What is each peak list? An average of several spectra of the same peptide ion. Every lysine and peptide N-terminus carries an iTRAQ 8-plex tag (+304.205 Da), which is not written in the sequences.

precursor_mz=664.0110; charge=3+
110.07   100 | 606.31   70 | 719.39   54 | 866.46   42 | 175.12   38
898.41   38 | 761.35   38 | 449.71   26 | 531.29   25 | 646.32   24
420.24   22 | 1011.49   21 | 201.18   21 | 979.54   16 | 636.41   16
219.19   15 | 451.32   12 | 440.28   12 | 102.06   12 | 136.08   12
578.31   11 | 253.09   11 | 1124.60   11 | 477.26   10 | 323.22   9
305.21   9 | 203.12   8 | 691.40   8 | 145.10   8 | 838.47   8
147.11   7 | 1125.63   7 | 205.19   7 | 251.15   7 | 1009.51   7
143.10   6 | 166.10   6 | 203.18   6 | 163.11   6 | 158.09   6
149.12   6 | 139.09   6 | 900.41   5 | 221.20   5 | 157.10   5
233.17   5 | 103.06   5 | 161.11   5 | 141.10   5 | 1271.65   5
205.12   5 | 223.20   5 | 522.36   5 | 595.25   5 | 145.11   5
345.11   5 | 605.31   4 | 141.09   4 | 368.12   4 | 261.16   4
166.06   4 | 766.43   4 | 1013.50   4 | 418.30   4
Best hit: DGEIFLLHDDNLER
Certainty: confident, 99%
Calculated mass: 1989.0110 Da
Source protein: Glycerophosphodiester phosphodiesterase, cytoplasmic (ugpQ, P10908)
Position in protein: 47-60
Order not shown by the fragments: N11-E13
Fragment assignments: 110.07: immonium H, 606.31: b(3), 719.39: b(4), 866.46: b(5), 175.12: y(1), 898.41: y(7), 761.35: y(6), 449.71: y(7) 2+, 531.29: y(4), 646.32: y(5), 420.24: b(1), 1011.49: y(8), 979.54: b(6), 102.06: immonium E, 578.31: a(3), 253.09: int HD, 477.26: b(2), 305.21: tag ion, 691.40: a(4), 838.47: a(5), 251.15: int LH, 158.09: y(1)-NH3, 233.17: int IF-CO, 1271.65: y(10), 345.11: int DDN, 368.12: int HDD, 261.16: int IF

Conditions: Organism of origin: Escherichia coli. Fragmented using HCD.